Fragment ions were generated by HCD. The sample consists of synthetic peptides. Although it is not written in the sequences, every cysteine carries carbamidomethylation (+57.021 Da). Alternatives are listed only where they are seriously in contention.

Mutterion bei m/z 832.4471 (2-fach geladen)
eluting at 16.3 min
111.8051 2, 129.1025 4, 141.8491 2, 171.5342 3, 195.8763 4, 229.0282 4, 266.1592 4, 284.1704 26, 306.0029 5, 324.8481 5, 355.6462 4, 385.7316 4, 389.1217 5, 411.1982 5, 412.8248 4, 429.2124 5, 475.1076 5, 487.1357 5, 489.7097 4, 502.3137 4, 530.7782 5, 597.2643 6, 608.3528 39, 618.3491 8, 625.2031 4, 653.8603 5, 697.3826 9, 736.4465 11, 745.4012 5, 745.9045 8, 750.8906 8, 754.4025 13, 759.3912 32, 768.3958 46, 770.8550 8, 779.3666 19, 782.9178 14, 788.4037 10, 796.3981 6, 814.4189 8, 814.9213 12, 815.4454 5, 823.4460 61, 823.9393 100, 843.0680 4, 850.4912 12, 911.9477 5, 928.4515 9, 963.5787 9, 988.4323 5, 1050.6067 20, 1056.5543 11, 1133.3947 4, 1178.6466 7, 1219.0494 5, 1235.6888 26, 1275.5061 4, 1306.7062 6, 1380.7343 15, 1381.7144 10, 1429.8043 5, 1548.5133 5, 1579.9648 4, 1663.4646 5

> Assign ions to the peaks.
129.1025	a2
266.1592	y2-H2O
284.1704	y2
411.1982	b5-H2O
429.2124	b5
597.2643	b7-NH3
608.3528	y5
618.3491	y11++
653.8603	y12++
697.3826	y13++
736.4465	y6
745.4012	y14-H2O++
745.9045	y14-H2O++ isotope
750.8906	b15-NH3++
754.4025	y14++
759.3912	b15++
782.9178	y15++
796.3981	b9-H2O
814.4189	b9
823.4460	parent-H2O++
823.9393	parent-NH3++
850.4912	y7
928.4515	b10
963.5787	y8
1050.6067	y9
1056.5543	b11
1178.6466	y10
1235.6888	y11
1306.7062	y12
1380.7343	b14

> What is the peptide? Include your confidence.
VGNSAGQSLNKPNIHK [firm, 99%]

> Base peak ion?
The ion at m/z 823.9393 is parent-NH3++, corresponding to the whole peptide after loss of ammonia.

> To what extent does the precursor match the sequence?
m/z (calc) = 832.4474; error = -0.3 ppm.

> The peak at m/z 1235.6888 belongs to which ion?
For m/z 1235.6888, the assignment is y11: the last 11 residues (GQSLNKPNIHK), charge 1+.

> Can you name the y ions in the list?
y2, y5, y6, y7, y8, y9, y10, y11, y12, y13, y14 and y15.